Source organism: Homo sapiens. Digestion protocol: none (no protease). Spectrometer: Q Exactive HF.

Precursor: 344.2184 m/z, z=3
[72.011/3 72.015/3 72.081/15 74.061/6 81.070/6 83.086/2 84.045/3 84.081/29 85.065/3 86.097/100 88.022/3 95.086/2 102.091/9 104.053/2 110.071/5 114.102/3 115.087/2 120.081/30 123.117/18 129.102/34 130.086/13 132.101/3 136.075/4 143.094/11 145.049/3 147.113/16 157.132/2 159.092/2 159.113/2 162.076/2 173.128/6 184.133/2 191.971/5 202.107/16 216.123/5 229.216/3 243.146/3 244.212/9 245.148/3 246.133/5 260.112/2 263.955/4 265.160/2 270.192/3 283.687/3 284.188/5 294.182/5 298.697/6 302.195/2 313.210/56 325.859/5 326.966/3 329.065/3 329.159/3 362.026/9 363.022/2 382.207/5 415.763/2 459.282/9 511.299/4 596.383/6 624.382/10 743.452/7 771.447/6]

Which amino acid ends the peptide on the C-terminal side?
It is lysine (K).

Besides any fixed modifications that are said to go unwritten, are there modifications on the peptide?
Nope.

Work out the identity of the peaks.
147.113 → y1
74.061 → y1++
294.182 → y2
415.763 → y7++
459.282 → y8++
511.299 → b5
624.382 → b6
129.102 → y1-H2O
130.086 → y1-NH3
173.128 → a2
84.081 → Imm-K-NH3
86.097 → Imm-L/I
120.081 → Imm-F

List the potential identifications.
LSGPRLLFK (98%)

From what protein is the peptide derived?
Proline-rich nuclear receptor coactivator 2 (PNRC2, Q9NPJ4), residues 78 to 86.

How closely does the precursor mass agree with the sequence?
Calculation gives m/z 344.2184, hence an error of -0.1 ppm.